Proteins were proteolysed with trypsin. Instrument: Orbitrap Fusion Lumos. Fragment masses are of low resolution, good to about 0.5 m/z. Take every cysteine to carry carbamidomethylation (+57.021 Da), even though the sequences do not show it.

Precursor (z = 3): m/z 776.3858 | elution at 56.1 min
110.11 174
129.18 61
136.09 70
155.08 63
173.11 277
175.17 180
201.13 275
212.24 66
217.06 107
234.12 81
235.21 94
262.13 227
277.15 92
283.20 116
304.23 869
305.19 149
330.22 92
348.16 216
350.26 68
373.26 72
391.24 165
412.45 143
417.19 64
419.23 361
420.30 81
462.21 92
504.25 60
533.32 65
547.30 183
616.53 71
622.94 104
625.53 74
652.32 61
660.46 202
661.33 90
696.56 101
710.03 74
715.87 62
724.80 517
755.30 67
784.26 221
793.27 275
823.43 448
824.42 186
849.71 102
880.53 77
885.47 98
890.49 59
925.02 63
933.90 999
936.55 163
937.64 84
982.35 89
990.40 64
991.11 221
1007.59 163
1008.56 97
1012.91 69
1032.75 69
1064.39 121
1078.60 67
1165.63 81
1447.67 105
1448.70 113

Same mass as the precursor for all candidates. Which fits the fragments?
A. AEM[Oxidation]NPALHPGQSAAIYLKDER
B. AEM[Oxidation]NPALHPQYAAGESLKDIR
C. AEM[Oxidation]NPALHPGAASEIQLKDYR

Choice A (AEM[Oxidation]NPALHPGQSAAIYLKDER). b and y ion matches: 29 for A, 13 for B and 15 for C.

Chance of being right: 99%
Assignments:
m/z 933.90: y17++
m/z 304.23: y2+
m/z 724.80: y13++
m/z 823.43: y6+
m/z 419.23: y3+
m/z 173.11: a2+
m/z 201.13: b2+
m/z 793.27: y14++
m/z 348.16: b3+
m/z 660.46: y5+
m/z 824.42: y6+ isotope
m/z 547.30: y4+
m/z 175.17: y1+
m/z 110.11: imm H
m/z 936.55: y7+
m/z 1007.59: y8+
m/z 412.45: y6++
m/z 1064.39: y19++
m/z 1448.70: y13+ isotope
m/z 1447.67: y13+
m/z 622.94: y17+++
m/z 849.71: y15++
m/z 696.56: b14++
m/z 885.47: y16++
m/z 1008.56: y8+ isotope
m/z 462.21: b4+
m/z 330.22: b3-H2O+
m/z 661.33: y5+ isotope
m/z 937.64: y7+ isotope
m/z 1165.63: y10+
m/z 420.30: y3+ isotope
m/z 880.53: b8+
m/z 625.53: b12++
m/z 710.03: y19+++
m/z 616.53: b12-H2O++
m/z 136.09: imm Y
m/z 1078.60: y9+
m/z 504.25: y8++